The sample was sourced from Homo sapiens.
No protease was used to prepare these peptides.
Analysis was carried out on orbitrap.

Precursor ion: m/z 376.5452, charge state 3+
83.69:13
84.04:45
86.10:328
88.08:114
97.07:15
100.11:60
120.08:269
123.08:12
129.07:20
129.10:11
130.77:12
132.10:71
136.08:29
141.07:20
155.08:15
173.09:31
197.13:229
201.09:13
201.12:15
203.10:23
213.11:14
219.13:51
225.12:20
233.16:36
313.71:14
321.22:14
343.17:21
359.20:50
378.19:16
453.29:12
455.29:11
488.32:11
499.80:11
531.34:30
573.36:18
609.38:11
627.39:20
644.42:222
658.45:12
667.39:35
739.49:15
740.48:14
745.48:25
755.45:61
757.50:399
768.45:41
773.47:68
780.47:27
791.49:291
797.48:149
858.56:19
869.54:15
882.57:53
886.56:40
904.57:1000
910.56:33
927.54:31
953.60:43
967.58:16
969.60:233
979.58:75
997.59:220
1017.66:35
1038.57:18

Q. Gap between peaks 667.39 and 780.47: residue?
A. The gap amounts to 113.08; the matching residue is leucine or isoleucine (L/I) at residue mass 113.08.

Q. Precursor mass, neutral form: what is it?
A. Neutral mass: 1126.614 Da; formula: (m/z − 1.00728) × 3.

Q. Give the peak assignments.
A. 132.10: y1, 667.39: y5, 780.47: y6, 927.54: y7, 201.09: b2, 1038.57: y8-H2O, 173.09: a2, 84.04: immonium E-H2O, 86.10: immonium L/I, 120.08: immonium F

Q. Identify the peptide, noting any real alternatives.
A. AEFLERLHL
Probability: 0.98
Next best: n/a

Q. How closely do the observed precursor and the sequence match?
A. Computed m/z 376.5451, giving +0.2 ppm error.